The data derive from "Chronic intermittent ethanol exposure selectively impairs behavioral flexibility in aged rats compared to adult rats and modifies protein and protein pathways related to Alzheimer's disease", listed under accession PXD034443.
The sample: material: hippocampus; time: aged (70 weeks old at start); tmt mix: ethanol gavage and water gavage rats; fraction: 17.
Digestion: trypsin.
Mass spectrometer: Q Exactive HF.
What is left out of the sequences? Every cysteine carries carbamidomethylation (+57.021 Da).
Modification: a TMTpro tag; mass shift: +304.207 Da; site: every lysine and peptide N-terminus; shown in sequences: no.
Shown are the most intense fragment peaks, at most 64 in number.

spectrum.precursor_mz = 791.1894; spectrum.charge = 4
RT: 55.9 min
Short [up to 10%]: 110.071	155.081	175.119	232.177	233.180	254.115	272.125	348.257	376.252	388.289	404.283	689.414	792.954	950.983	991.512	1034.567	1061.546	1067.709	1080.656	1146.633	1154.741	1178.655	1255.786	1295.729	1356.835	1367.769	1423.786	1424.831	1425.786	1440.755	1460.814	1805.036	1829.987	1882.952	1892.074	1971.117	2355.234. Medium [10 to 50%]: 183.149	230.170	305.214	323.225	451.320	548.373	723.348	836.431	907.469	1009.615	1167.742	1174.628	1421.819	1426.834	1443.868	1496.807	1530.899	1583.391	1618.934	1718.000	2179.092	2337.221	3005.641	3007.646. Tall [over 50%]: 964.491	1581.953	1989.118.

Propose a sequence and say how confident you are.
SSEDLAGPLPSSVSSSTTSSKPK (0.99)

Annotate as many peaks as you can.
964.491 (b7), 548.373 (y2), 723.348 (b4), 907.469 (b6), 836.431 (b5), 1174.628 (b9), 451.320 (y1), 1530.899 (y9), 305.214 (cleaved tag), 1426.834 (y8-17), 1443.868 (y8), 254.115 (internal PSS-18), 1154.741 (y5), 1255.786 (y6), 1061.546 (b8), 1356.835 (y7), 1146.633 (a9), 1067.709 (y4), 272.125 (internal PSS)

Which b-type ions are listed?
b4, b5, b6, b7, b8 and b9.